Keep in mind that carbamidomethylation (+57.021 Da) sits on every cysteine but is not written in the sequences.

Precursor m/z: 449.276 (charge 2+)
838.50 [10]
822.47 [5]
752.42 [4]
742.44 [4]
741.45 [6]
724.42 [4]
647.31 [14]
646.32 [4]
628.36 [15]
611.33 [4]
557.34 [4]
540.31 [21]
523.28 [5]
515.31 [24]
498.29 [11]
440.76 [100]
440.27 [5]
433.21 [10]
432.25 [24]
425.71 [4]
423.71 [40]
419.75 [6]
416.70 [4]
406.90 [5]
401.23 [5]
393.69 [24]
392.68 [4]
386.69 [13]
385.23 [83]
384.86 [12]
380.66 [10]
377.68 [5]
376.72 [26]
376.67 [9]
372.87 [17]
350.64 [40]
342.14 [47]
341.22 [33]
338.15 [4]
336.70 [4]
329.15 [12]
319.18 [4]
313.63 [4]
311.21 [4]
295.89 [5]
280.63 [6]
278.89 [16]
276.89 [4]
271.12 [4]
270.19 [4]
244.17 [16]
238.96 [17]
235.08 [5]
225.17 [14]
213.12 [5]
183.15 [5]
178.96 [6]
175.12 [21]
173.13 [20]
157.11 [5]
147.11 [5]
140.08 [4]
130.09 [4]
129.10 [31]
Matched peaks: 147.11: y1 +K | 244.17: y2 +P | 341.22: y3 +P | 628.36: y5 +MR | 741.45: y6 +I | 270.19: b2 +RI | 401.23: b3 +M | 129.10: y1-H2O | 130.09: y1-NH3 | 611.33: y5-NH3 | 724.42: y6-NH3 | 540.31: b4-NH3 | 319.18: b5-NH3^2+ | 440.27: parent-H2O^2+ | 440.76: parent-NH3^2+ | 498.29: internal IMRP
Top candidate: RIMRPPK - 99%
Elemental formula: C39H72N14O8S; Explained intensity: 30%; Order not fixed by the main ion series: none

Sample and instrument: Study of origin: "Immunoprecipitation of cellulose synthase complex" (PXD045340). organism=Arabidopsis thaliana. Sample conditions: material: seedlings; genotype: expressing LTi6b-GFP; treatment: control bait LTi6b-GFP; time: 10 days old; extract: GFP-Trap immunoprecipitation, on-bead trypsin digest. The protease used was trypsin. Fragmentation: HCD; instrument: Q Exactive.